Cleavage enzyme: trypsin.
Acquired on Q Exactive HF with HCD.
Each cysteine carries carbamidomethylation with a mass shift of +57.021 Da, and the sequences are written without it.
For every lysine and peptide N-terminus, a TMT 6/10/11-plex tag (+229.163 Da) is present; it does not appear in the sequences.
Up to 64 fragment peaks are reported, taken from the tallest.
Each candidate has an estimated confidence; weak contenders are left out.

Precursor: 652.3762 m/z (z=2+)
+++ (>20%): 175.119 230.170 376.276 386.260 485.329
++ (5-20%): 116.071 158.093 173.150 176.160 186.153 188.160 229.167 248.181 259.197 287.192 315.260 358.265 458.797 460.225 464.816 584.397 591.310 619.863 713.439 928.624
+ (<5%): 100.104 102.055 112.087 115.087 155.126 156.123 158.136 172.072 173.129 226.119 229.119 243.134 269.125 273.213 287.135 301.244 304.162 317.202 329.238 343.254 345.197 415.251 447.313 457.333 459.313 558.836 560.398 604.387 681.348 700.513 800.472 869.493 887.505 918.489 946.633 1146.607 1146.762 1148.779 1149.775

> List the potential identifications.
* GVVVESSLER [confident, 99%]

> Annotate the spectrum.
immonium E = 102.06, immonium R-NH3 = 112.09, y1-NH3+ = 158.09, y1+ = 175.12, cleaved tag = 230.17, a1+ = 259.20, y2-NH3+ = 287.14, b1+ = 287.19, y2+ = 304.16, a2+ = 358.27, b2+ = 386.26, a3+ = 457.33, b3+ = 485.33, b4+ = 584.40, y5+ = 591.31, b5+ = 713.44, b6+ = 800.47, b7-H2O+ = 869.49, b7+ = 887.51, y8+ = 918.49

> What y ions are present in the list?
y1, y2, y5 and y8.